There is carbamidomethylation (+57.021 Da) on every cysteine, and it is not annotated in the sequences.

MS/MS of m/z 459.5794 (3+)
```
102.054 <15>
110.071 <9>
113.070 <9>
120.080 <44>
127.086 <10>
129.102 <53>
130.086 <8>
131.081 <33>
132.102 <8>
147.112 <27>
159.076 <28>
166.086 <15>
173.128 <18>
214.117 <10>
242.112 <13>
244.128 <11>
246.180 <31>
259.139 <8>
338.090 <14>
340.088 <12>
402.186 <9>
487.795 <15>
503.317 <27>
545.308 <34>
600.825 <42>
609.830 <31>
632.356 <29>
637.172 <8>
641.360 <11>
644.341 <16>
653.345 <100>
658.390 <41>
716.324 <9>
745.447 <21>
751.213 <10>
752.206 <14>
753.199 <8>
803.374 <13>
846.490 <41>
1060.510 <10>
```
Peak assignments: 147.11 y1, 246.18 y2, 173.13 y3^2+, 503.32 y5, 632.36 y6, 745.45 y7, 846.49 y8, 487.80 y9^2+, 545.31 y10^2+, 609.83 y11^2+, 653.35 y12^2+, 159.08 b2, 129.10 y1-H2O, 130.09 y1-NH3, 600.83 y11-H2O^2+, 644.34 y12-H2O^2+, 131.08 a2, 244.13 internal DK, 102.05 imm. E
Ranked matches:
1. ASEDKTLESAVVK (99%)
Bonds covered: 11 of 12
From protein: Protein prune homolog 2 (PRUNE2, Q8WUY3)
Position in protein: 114-126
Neutral mass: 1375.716 Da

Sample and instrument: Sample organism: Homo sapiens. Peptides were fragmented with HCD.